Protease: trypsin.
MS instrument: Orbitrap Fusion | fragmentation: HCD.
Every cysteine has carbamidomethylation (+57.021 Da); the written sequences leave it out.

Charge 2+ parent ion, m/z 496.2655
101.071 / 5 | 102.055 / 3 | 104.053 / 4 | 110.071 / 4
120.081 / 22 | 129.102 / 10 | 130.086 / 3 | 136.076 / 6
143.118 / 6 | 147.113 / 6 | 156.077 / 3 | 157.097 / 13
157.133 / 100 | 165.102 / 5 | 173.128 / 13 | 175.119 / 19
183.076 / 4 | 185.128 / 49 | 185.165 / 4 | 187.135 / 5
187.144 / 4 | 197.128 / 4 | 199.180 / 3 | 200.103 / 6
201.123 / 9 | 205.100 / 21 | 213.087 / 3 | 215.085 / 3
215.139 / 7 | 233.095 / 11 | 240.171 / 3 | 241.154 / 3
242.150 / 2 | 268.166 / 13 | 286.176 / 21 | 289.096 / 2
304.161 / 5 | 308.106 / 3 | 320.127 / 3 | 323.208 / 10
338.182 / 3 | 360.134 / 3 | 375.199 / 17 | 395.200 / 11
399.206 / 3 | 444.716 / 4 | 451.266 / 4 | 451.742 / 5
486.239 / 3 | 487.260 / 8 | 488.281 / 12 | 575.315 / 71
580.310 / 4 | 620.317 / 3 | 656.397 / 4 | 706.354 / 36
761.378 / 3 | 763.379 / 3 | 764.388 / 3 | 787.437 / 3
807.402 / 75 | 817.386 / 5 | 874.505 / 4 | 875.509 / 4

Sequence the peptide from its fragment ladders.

Precursor at m/z 496.2655 and 2+, hence neutral mass 990.516 Da.

Stepping through the y ions from the C-terminus, beginning from water plus a proton (19.018):
y1 175.119: +156.101 = R
y2 304.161: +129.042 = E
y3 375.199: +71.038 = A
y4 488.281: +113.082 = L/I
y5 575.315: +87.034 = S
y6 706.354: +131.039 = M
y7 807.402: +101.048 = T
The gap from the last y ion to the whole peptide (MH+) is 184.12, which corresponds to possibly A + L/I

Series: b; read from: N-terminus; start: a proton (1.007):
b2 185.128: +184.121 = possibly A + L/I
b3 286.176: +101.048 = T

Combined: <gap 184.121>TMSLAER. These steps give only the mass of each gap. Any L could be I.

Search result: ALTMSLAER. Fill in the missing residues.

The gap of 184.121 is AL, calculated 184.121.
The whole peptide comes to 990.517 Da, against 990.516 measured.

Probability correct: 0.99
Peaks accounted for:
ion	m/z
y(1)	175.119
y(2)	304.161
y(3)	375.199
y(4)	488.281
y(5)	575.315
y(6)	706.354
y(7)	807.402
b(2)	185.128
b(3)	286.176
y(7)-H2O++	395.200
y(8)-H2O++	451.742
b(3)-H2O	268.166
b(4)-H2O	399.206
b(5)-H2O	486.239
a(2)	157.133
prec-H2O++	487.260
int(SL-CO)	173.128
int(LT-CO)	187.144
int(LT-H2O)	197.128
int(SL)	201.123
int(TM-CO)	205.100
int(TM-H2O)	215.085
int(LT)	215.139
int(TM)	233.095
int(TMS)	320.127
Imm-E	102.055
Imm-M	104.053